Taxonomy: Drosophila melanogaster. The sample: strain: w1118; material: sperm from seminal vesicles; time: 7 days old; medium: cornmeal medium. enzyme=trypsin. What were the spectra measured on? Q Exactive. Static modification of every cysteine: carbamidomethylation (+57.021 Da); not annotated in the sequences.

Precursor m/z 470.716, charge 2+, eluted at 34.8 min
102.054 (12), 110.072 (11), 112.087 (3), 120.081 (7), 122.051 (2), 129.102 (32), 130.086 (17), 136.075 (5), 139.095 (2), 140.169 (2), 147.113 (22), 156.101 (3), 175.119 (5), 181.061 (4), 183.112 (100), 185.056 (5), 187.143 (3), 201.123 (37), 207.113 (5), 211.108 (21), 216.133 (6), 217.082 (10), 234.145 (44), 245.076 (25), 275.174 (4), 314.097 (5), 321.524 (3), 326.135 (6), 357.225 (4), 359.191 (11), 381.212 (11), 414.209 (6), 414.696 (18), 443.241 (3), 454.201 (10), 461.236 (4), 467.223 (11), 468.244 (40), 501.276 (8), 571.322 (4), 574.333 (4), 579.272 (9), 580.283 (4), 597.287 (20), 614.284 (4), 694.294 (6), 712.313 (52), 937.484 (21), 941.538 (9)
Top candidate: EVDESFSK
Confidence: secure, 99%
Other contenders: n/a
Calculated monoisotopic mass: 939.4185 Da | Intensity explained: 56% | Bond coverage: 6 of 7 | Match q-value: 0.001
Matched peaks: 147.113 y1 +K, 234.145 y2 +S, 381.212 y3 +F, 468.244 y4 +S, 597.287 y5 +E, 712.313 y6 +D, 129.102 y1-H2O, 130.086 y1-NH3, 216.133 y2-H2O, 579.272 y5-H2O, 211.108 b2-H2O, 326.135 b3-H2O, 102.054 a1, 201.123 a2, 217.082 internal ES, 245.076 internal DE, 120.081 F immonium